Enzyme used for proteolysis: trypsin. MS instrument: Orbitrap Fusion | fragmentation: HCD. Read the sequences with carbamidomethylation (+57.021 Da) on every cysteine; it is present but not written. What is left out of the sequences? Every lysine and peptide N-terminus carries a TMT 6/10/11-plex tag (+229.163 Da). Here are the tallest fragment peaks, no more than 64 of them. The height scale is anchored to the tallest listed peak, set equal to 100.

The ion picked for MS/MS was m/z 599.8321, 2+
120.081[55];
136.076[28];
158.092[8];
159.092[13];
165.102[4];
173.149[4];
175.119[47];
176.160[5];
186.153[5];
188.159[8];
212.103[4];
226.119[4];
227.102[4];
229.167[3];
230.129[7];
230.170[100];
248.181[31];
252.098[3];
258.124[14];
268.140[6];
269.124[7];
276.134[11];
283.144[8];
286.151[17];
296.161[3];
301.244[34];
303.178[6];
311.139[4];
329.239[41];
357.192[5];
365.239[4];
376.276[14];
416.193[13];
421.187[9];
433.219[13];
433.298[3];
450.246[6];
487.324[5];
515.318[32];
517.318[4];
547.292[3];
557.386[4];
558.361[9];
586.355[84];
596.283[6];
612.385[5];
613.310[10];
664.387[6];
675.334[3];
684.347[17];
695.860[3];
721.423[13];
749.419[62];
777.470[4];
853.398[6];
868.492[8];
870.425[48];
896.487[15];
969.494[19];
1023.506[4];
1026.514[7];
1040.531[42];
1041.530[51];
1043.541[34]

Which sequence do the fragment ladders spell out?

The neutral mass of the precursor (m/z 599.8321, 2+) is 1197.650 Da.

y ladder from the C-terminus, baseline water + proton = 19.018:
y1 175.119: +156.101 = R
y2 303.178: +128.059 = Q
y3 450.246: +147.068 = F
y4 613.310: +163.064 = Y
y5 684.347: +71.037 = A
y6 870.425: +186.078 = W
Delta (MH+ - last y): 328.23 = V with the terminal +229.16

b series read N-terminus first; origin at a proton (1.007):
b1 329.239: +328.232 = V with the terminal +229.16
b2 515.318: +186.079 = W
b3 586.355: +71.037 = A
b4 749.419: +163.064 = Y
b5 896.487: +147.068 = F
From the end of the b ladder to the whole peptide (MH+, less water): 284.16 = possibly Q + R

Answer: the peptide is VWAYFQR, with calculated mass 1197.650 Da.

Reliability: confident, 99%
Ions assigned:
whole tag: 230.17
b3: 586.36
b4: 749.42
imm F: 120.08
y6: 870.43
y1: 175.12
b1: 329.24
a1: 301.24
b2: 515.32
imm Y: 136.08
y2-NH3: 286.15
y5: 684.35
b5: 896.49
internal WA: 258.12
a4: 721.42
y3-NH3: 433.22
imm W: 159.09
internal FQ: 276.13
y4: 613.31
internal WAY: 421.19
a3: 558.36
internal YF-CO: 283.14
y1-NH3: 158.09
a5: 868.49
internal WA-CO: 230.13
y6-NH3: 853.40
y3: 450.25
y2: 303.18
y4-NH3: 596.28
a2: 487.32
internal YF: 311.14